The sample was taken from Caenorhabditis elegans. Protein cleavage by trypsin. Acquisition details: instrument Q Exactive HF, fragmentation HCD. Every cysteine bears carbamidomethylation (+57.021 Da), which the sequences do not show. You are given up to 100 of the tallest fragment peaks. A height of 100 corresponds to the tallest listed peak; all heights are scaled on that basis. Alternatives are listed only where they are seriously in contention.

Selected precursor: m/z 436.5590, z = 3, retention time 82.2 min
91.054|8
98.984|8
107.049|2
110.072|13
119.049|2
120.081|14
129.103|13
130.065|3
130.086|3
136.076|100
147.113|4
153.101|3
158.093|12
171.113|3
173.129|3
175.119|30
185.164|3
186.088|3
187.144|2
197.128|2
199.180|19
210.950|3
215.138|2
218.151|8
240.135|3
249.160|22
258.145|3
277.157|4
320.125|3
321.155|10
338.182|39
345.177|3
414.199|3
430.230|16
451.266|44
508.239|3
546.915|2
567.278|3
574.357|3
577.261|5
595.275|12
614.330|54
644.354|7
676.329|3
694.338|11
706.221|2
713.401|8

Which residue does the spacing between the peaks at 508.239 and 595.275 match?
Between the peaks lies a gap of 87.036, matching serine (S), for which the residue mass is 87.032.

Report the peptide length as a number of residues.
10 residues.

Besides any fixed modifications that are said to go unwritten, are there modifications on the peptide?
No, nothing to report.

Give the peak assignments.
m/z 175.119: y1
m/z 338.182: y2
m/z 451.266: y3
m/z 614.330: y4
m/z 713.401: y5
m/z 258.145: b2
m/z 345.177: b3
m/z 508.239: b4
m/z 595.275: b5
m/z 694.338: b6
m/z 567.278: b9^2
m/z 158.093: y1-NH3
m/z 321.155: y2-NH3
m/z 240.135: b2-H2O
m/z 577.261: b5-H2O
m/z 676.329: b6-H2O
m/z 249.160: internal YI-CO
m/z 277.157: internal YI
m/z 136.076: immonium Y

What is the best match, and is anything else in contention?
* KESYSVYIYR (confidence 0.99)

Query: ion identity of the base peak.
The ion observed at m/z 136.076 is immonium Y. It represents the immonium ion of tyrosine.

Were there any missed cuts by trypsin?
Count: 1. Location: after K1.

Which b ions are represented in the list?
b2, b3, b4, b5, b6 and b9.

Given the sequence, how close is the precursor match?
Calculated m/z 436.5592 implies an error of -0.4 ppm.